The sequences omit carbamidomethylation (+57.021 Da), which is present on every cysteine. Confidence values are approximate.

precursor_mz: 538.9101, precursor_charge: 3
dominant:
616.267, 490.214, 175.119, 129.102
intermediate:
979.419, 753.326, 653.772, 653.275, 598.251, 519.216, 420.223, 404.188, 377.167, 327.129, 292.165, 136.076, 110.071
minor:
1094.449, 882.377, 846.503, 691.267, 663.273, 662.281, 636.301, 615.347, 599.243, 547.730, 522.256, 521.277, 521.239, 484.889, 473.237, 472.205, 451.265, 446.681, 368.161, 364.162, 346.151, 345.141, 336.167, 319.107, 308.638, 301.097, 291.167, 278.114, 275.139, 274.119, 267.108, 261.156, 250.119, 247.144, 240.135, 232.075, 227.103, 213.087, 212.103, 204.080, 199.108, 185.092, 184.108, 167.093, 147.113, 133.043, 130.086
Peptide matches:
  YKQTDPEHPDNDR [near certain]
Modified residues: none; Chemical formula: C67H99N21O26; Theoretical neutral mass: 1613.7070 Da; Precursor error: +0.9 ppm; Matched intensity: 65%; Protein's organism: Homo sapiens; Measured neutral mass: 1613.708 Da; Residues whose order the peaks leave open: Y1-K2, N11-D12
Ion assignments:
110.071: H immonium
136.076: Y immonium
175.119: y1
185.092: int DP-CO
199.108: int PE-CO
213.087: int DP
227.103: int PE
267.108: int EH
275.139: b2-NH3
292.165: b2
308.638: y5 2+
327.129: int PDN
345.141: int QTD
346.151: int PEH-H2O
364.162: int PEH
368.161: y6-H2O 2+
377.167: y6 2+
404.188: y3
420.223: b3
473.237: int KQTD
490.214: y8 2+
519.216: y4
547.730: y9 2+
598.251: y10 2+
599.243: y5-NH3
616.267: y5
636.301: b5
653.275: y11-H2O 2+
653.772: y11-NH3 2+
662.281: y11 2+
753.326: y6
882.377: y7
979.419: y8
1094.449: y9

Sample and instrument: The biological source of the sample is Homo sapiens. The sample: clinical group: histologically normal; time: adult; material: ovary; extract: SDS-PAGE gel protein fractionation; method: gel fractionation, LTQ Orbitrap Elite; fraction: 13. Peptides were generated by digestion with trypsin. The fragmentation method was HCD.